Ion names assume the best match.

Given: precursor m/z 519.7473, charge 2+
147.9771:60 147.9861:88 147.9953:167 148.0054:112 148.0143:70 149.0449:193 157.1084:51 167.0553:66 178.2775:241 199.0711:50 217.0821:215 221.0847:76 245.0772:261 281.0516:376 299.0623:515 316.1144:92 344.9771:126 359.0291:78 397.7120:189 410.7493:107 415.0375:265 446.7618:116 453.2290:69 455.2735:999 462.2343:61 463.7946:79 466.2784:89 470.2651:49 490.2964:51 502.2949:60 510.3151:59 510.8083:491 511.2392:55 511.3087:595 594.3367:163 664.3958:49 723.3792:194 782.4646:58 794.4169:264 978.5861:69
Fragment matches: 466.2784 is y3 +YRK | 594.3367 is y4 +Q | 723.3792 is y5 +E | 794.4169 is y6 +A | 397.7120 is y6^2+ | 462.2343 is y7^2+ +E | 245.0772 is b2 +DE | 316.1144 is b3 +A | 453.2290 is y7-H2O^2+ | 217.0821 is a2 | 511.2392 is precursor-NH3^2+
What it could be:
1. DEAEQYRK: very high
Mods: none | Molecular formula: C43H67N13O17 | Theoretical neutral mass: 1037.4778 Da | Precursor mass error: +2.2 ppm | Matched intensity: 24% | Order not shown by the fragments: Y6-K8

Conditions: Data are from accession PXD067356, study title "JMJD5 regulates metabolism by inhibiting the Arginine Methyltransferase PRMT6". Species listed for the study: Homo sapiens and Mus musculus. Protein cleavage by trypsin. Fragmentation: HCD; instrument: Orbitrap Fusion Lumos.